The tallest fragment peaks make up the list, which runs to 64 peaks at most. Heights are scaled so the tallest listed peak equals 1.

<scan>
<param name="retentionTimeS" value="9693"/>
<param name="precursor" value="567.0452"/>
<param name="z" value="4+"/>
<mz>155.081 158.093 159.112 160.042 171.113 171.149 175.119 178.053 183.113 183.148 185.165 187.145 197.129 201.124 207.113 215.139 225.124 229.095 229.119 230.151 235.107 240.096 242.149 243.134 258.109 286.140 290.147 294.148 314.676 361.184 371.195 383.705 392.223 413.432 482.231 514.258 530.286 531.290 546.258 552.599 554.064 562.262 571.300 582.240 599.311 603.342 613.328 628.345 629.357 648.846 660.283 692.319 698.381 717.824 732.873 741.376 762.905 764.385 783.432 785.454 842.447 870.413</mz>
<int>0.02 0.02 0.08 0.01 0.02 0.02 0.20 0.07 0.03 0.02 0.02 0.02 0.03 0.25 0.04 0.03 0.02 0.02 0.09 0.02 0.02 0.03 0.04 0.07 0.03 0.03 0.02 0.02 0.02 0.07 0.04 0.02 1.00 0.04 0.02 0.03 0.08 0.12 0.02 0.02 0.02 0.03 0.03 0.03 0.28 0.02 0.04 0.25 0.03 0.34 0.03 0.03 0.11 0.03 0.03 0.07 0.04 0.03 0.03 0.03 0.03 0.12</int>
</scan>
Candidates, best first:
* AGLELEQEVVGLEDPRHFAR	99%
Chemical formula: C99H157N29O32
Calculated mass: 2264.1549 Da
Precursor error: -1.4 ppm
Intensity explained: 67%
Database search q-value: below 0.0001
Fragment annotation: y1-NH3 at 158.093, GL internal at 171.113, y1 at 175.119, EV-CO internal at 201.124, LE-CO internal at 215.139, LE-H2O internal at 225.124, EV internal at 229.119, EQ-H2O internal at 240.096, b3 at 242.149, LE internal at 243.134, EQ internal at 258.109, b4 at 371.195, y6-NH3++ at 383.705, y6++ at 392.223, y8++ at 514.258, y4 at 530.286, y10++ at 599.311, b6 at 613.328, y11++ at 648.846, y12++ at 698.381, b7 at 741.376, y13++ at 762.905, y6 at 783.432, b8 at 870.413

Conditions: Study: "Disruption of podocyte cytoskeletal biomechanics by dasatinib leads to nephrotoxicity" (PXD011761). Source organism: Mus musculus. Proteins were cut into peptides with trypsin. Tandem mass spectra were obtained on Q Exactive.